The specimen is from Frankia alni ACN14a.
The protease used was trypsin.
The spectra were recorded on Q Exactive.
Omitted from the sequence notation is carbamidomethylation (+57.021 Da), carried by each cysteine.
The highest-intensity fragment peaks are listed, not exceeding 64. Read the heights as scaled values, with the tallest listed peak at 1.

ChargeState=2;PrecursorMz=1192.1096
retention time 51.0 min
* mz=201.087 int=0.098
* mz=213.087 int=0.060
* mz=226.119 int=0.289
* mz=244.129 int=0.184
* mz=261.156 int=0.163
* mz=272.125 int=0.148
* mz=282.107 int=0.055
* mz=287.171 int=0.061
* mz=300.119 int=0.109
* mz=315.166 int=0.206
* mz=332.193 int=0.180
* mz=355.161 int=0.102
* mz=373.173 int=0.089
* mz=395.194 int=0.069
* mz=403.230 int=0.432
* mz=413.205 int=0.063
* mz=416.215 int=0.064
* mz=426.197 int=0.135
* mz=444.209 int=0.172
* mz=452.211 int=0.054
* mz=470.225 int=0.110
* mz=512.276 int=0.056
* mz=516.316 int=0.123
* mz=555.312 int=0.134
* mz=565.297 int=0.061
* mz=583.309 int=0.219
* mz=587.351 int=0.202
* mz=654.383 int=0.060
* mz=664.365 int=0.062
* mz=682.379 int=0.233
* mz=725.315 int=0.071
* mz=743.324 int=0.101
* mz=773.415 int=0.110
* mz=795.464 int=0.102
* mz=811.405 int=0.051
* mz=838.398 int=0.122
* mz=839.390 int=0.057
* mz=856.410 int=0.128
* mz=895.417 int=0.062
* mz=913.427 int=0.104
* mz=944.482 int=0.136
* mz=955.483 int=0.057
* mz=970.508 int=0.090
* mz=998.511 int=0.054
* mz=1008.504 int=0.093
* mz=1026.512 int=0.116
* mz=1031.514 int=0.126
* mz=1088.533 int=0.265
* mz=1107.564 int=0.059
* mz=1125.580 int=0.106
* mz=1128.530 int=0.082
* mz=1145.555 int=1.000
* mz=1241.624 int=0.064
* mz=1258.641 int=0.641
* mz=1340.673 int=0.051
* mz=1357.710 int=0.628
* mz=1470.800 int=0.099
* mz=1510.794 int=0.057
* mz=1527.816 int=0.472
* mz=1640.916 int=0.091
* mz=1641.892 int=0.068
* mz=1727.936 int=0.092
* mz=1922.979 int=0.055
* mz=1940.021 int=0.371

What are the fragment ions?
y2 +NK 261.156
y3 +A 332.193
y4 +A 403.230
y5 +I 516.316
y6 +A 587.351
y8 +GE 773.415
y10 +GN 944.482
y11 +S 1031.514
y12 +G 1088.533
y13 +G 1145.555
y14 +I 1258.641
y15 +V 1357.710
y16 +I 1470.800
y17 +G 1527.816
y19 +SL 1727.936
y21 +PD 1940.021
y21²⁺ 970.508
b3 +ATA 244.129
b4 +A 315.166
b5 +E 444.209
b8 +PDS 743.324
b9 +L 856.410
b10 +G 913.427
b11 +I 1026.512
b12 +V 1125.580
y13-NH3 1128.530
y14-NH3 1241.624
y15-NH3 1340.673
y17-NH3 1510.794
y21-NH3 1922.979
b3-H2O 226.119
b5-H2O 426.197
b8-H2O 725.315
b9-H2O 838.398
b10-H2O 895.417
b11-H2O 1008.504
b12-H2O 1107.564
a4 287.171
a5 416.215
a11 998.511
internal AE 201.087
internal PD 213.087
internal AAE 272.125
internal PDS-H2O 282.107
internal PDS 300.119
internal TAAE 373.173
internal PDSL 413.205
internal PDSLG 470.225
internal PDSLGI 583.309

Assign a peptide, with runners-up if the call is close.
ATAAEPDSLGIVIGGSGNGEAIAANK (prob. 0.99)

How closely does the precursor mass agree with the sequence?
Calc. m/z 1192.1086, error +0.8 ppm.

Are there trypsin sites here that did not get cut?
Count: 0.